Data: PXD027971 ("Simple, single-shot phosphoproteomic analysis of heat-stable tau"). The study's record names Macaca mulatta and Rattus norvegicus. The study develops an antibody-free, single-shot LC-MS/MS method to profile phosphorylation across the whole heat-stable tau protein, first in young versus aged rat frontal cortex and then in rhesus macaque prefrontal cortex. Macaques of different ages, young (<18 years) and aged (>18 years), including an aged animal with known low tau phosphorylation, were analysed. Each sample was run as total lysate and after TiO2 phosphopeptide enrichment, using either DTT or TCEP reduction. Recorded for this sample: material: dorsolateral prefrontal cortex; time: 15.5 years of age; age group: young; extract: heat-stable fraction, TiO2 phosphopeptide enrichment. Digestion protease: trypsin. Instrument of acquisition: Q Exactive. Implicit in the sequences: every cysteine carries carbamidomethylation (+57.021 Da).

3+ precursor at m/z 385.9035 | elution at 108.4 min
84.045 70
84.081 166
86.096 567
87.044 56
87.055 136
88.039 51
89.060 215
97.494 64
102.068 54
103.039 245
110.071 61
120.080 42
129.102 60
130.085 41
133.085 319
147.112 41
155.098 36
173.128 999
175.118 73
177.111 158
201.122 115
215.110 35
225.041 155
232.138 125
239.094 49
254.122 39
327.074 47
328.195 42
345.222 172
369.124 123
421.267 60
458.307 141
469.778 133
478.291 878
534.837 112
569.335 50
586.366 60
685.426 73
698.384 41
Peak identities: 175.118 is y_1 +R; 232.138 is y_2 +G; 345.222 is y_3 +L; 458.307 is y_4 +L; 586.366 is y_5 +Q; 685.426 is y_6 +V; 421.267 is y_7++ +R; 478.291 is y_8++ +N; 534.837 is y_9++ +L; 201.122 is b_2 +SL; 698.384 is b_6; 215.110 is y_2-NH3; 328.195 is y_3-NH3; 569.335 is y_5-NH3; 469.778 is y_8-NH3++; 173.128 is a_2; 84.045 is Imm-Q-NH3; 86.096 is Imm-L/I; 87.055 is Imm-N
Likeliest peptide: SLNRVQLLGR (near certain, 99%)
Modified residues: none
Formula: C49H90N18O14
Mass error: +0.2 ppm
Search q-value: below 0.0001
Precursor neutral mass: 1154.689 Da